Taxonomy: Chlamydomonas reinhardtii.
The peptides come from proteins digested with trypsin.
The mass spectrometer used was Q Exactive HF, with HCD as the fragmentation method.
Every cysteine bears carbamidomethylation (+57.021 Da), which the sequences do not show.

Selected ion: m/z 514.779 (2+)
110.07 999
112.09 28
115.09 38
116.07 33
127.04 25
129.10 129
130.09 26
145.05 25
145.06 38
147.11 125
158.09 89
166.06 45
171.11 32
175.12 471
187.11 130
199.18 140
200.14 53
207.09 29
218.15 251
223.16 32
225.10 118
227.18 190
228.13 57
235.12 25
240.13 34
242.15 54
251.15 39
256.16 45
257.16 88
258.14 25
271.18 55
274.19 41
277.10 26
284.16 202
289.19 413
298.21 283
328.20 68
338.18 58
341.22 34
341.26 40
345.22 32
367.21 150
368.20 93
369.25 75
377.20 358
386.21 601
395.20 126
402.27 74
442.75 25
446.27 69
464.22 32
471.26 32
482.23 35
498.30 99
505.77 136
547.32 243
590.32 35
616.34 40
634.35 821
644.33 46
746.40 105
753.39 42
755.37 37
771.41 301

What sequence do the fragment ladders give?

With a charge of 2+, the precursor at m/z 514.779 amounts to 1027.543 Da as a neutral molecule.

y series | from C-terminus | start H2O + H+ (19.018):
y1 175.12: +156.10 = R
y2 274.19: +99.07 = V
y3 345.22: +71.03 = A
y4 446.27: +101.05 = T
y5 547.32: +101.05 = T
y6 634.35: +87.03 = S
y7 771.41: +137.06 = H
Subtracting the last y ion from MH+: 257.14 = possibly E + K, or R + T (order not shown)

b series, read from the N-terminus, beginning at a proton (1.007):
b2 145.06: +144.05 = possibly G + S (order not shown)
b3 258.14: +113.08 = L/I
b4 395.20: +137.06 = H
b5 482.23: +87.03 = S
b? 755.37: +273.14 = a gap of unknown composition
Difference between MH+ less water and the last b ion: 255.17 = possibly R + V (order not shown)

Combined: [144.05 Da]LHSTTAVR. These steps give only the mass of each gap. L is written for L/I.

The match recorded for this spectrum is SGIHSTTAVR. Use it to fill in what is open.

144.05 Da is SG, whose residues add up to 144.053.
The peptide's calculated mass is 1027.541 Da.

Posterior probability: 0.99
Assigned peaks:
immonium H	110.07
immonium R-NH3	112.09
b2	145.06
y1-NH3	158.09
int(GI)	171.11
y1	175.12
int(HS-H2O)	207.09
int(IH-CO)	223.16
int(HS)	225.10
b3-H2O	240.13
int(IH)	251.15
y2-NH3	257.16
b3	258.14
y2	274.19
y3-NH3	328.20
int(IHS)	338.18
y3	345.22
a4	367.21
y7-H2O^2	377.20
y7^2	386.21
b4	395.20
y8^2	442.75
y4	446.27
b5-H2O	464.22
y9^2	471.26
b5	482.23
precursor-H2O^2	505.77
y5	547.32
y6-H2O	616.34
y6	634.35
y7-H2O	753.39
b8	755.37
y7	771.41